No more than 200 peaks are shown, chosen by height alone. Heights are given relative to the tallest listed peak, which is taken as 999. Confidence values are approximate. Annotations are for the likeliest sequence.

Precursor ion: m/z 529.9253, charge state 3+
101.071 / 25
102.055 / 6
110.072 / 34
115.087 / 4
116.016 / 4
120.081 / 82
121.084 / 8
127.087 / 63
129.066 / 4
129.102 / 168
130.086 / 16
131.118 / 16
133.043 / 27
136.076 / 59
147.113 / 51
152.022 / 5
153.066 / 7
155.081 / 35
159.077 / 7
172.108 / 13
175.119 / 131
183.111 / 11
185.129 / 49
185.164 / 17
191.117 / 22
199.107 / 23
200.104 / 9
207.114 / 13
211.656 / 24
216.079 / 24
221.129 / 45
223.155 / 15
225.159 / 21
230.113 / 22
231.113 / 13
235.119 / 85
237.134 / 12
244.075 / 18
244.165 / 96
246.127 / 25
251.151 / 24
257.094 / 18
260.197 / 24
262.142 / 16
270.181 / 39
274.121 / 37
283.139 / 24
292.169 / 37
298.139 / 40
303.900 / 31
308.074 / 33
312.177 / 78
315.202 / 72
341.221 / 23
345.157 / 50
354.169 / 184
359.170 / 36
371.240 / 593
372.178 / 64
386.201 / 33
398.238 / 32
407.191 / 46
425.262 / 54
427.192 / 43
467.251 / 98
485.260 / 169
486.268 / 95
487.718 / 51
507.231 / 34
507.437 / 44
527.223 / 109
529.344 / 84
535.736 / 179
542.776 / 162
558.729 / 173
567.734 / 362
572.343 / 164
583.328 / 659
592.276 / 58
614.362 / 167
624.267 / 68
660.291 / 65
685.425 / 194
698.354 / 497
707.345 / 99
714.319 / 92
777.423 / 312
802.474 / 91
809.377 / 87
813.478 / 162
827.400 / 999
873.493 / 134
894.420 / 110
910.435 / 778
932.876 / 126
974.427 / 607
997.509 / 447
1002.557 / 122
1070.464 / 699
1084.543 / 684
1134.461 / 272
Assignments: imm(E) at 102.055 | imm(H) at 110.072 | a2 at 129.102 | imm(C(cam)) at 133.043 | y1 at 175.119 | b3 at 270.181 | y5²⁺ at 292.169 | y2 at 312.177 | b4 at 341.221 | internal ALC[Carbamidomethyl] at 345.157 | y3 at 425.262 | y8²⁺ at 487.718 | y9-CH4SO²⁺ at 535.736 | y9-H2O²⁺ at 558.729 | y9²⁺ at 567.734 | y5 at 583.328 | y6 at 698.354 | y7-H2O at 809.377 | y7 at 827.400 | y8-CH4SO at 910.435 | y8 at 974.427 | y9-CH4SO at 1070.464 | y9 at 1134.461
Best hit: GVIALC[Carbamidomethyl]M[Oxidation]EDGTLHR
Probability: 0.99
Formula: C65H110N20O22S2; Calculated monoisotopic mass: 1586.7545 Da; Mass error: -0.3 ppm; Share of listed intensity explained: 49%; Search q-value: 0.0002; Measured neutral mass: 1586.754 Da

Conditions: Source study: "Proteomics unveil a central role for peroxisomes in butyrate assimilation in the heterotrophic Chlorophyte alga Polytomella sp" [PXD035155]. Organism(s): Polytomella sp. SAG 198.80. Protease used: trypsin. Acquired on Q Exactive HF.